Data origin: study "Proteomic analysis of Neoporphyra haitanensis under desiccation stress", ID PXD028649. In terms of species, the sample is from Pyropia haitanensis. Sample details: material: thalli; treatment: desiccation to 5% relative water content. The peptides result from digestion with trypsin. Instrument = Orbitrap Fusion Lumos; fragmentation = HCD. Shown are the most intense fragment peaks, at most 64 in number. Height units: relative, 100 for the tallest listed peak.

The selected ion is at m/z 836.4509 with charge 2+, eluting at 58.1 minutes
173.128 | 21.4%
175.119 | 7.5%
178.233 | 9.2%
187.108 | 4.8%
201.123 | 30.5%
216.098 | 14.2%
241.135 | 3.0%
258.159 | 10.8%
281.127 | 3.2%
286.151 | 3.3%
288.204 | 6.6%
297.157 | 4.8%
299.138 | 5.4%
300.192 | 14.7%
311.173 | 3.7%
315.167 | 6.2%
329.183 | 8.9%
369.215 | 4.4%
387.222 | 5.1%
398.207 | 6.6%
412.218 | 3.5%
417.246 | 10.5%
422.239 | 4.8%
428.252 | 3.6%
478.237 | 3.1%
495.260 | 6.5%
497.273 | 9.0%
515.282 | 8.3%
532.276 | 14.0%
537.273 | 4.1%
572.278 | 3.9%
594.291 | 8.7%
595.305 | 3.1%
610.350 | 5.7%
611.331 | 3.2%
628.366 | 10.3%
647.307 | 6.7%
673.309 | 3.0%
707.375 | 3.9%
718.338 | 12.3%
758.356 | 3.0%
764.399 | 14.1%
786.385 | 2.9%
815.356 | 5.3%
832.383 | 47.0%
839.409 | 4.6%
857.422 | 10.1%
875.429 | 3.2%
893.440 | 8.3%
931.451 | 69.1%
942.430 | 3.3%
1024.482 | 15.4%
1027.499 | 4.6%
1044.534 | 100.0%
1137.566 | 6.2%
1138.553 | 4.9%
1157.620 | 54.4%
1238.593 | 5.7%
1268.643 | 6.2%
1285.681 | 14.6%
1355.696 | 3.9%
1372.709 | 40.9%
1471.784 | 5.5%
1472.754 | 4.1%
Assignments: 173.128 a2; 175.119 y1; 187.108 VS internal; 201.123 b2; 216.098 SQ internal; 288.204 y2; 297.157 VSQ-H2O internal; 300.192 b3; 311.173 SQI-H2O internal; 315.167 VSQ internal; 329.183 SQI internal; 369.215 b4-H2O; 387.222 b4; 417.246 y3; 428.252 LVSQ internal; 497.273 b5-H2O; 515.282 b5; 532.276 y4; 610.350 b6-H2O; 611.331 b6-NH3; 628.366 b6; 647.307 y5; 718.338 y6; 815.356 y7-NH3; 832.383 y7; 931.451 y8; 1027.499 y9-NH3; 1044.534 y9; 1157.620 y10; 1268.643 y11-NH3; 1285.681 y11; 1355.696 y12-NH3; 1372.709 y12; 1471.784 y13
Sequences that fit:
- SLVSQIIVNADDELR (confident)
Mods: none | Bond coverage: 13 of 14 | Source protein: Allophycocyanin gamma subunit (apcD, M9PRP6) | Neutral mass: 1670.887 Da | Stretches of unproven order: S1-L2